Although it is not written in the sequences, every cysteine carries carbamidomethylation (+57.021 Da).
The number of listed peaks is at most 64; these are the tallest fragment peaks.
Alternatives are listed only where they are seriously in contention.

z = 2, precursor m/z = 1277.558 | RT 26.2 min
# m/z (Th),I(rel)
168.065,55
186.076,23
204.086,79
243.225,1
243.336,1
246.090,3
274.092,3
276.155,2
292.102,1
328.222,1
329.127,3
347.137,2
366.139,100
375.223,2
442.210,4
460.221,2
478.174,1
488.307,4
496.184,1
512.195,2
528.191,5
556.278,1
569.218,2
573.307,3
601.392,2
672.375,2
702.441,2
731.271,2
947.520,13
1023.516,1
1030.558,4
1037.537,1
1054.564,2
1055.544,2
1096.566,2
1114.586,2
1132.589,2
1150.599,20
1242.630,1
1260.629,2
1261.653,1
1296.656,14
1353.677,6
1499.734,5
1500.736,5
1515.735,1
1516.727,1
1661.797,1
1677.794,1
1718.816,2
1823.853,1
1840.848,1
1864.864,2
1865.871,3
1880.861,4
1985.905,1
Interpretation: NMTLLVEK with an N-glycan of about 1607 Da, composition not settled, 90%
Precursor neutral mass: 2553.101 Da
Fragment matches:
ion	m/z
HexHexNAc oxonium	366.139
HexNAc oxonium	204.086
HexNAc-2H2O oxonium	168.065
HexNAc-H2O oxonium	186.076
Y1	1150.599
Y1+Fuc	1296.656
Y0	947.520
Y2	1353.677
Y2+Fuc isotope	1500.736
Hex2HexNAc oxonium	528.191
Y2+Fuc	1499.734
y4	488.307
b4-H2O	442.210
b5	573.307
b3-H2O	329.127
b2	246.090
b4	460.221
HexHexNAcFuc oxonium	512.195
b6	672.375
y6	702.441
y5	601.392
y3	375.223
y2	276.155
b3	347.137
Y3 isotope	1516.727
Y3	1515.735
Y4	1677.794
internal-TLL	328.222
b5-NH3	556.278

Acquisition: Proteins were digested with trypsin. MS2 fragmentation method: HCD.